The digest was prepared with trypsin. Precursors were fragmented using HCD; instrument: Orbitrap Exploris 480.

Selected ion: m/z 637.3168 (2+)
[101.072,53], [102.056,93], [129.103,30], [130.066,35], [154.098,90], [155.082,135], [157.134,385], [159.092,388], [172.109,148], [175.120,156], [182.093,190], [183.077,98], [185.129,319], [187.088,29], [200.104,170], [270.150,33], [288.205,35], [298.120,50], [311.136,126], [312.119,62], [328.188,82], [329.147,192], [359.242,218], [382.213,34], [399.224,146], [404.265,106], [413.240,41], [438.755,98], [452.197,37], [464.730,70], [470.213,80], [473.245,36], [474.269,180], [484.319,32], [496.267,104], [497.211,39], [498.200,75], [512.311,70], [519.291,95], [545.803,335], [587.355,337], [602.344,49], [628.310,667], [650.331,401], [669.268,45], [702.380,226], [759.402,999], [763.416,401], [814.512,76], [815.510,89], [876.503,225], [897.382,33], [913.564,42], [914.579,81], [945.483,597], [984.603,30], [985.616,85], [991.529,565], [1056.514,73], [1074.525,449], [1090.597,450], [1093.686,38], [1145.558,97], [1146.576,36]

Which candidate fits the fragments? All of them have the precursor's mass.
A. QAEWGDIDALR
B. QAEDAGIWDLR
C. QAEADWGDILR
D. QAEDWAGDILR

Option A: QAEWGDIDALR. Matching b and y ions: 13 for A, 10 for B, 9 for C and 8 for D.

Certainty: 0.99
Matched peaks: 175.120: y1; 288.205: y2; 359.242: y3; 474.269: y4; 587.355: y5; 702.380: y6; 759.402: y7; 945.483: y8; 473.245: y8^2+; 1074.525: y9; 1145.558: y10; 200.104: b2; 329.147: b3; 464.730: y8-NH3^2+; 1056.514: y9-H2O; 182.093: b2-H2O; 183.077: b2-NH3; 311.136: b3-H2O; 312.119: b3-NH3; 497.211: b4-H2O; 498.200: b4-NH3; 669.268: b6-H2O; 897.382: b8-H2O; 101.072: a1; 172.109: a2; 628.310: precursor-H2O^2+; 413.240: internal-IDAL; 102.056: imm(E); 159.092: imm(W)
Probably co-isolated: AIVDLIMDKTR/2 at m/z 637.86, with 185.129: b2; 399.224: b4; 404.265: y3; 512.311: b5; 519.291: y4; 650.331: y5; 763.416: y6; 876.503: y7; 991.529: y8; 1090.597: y9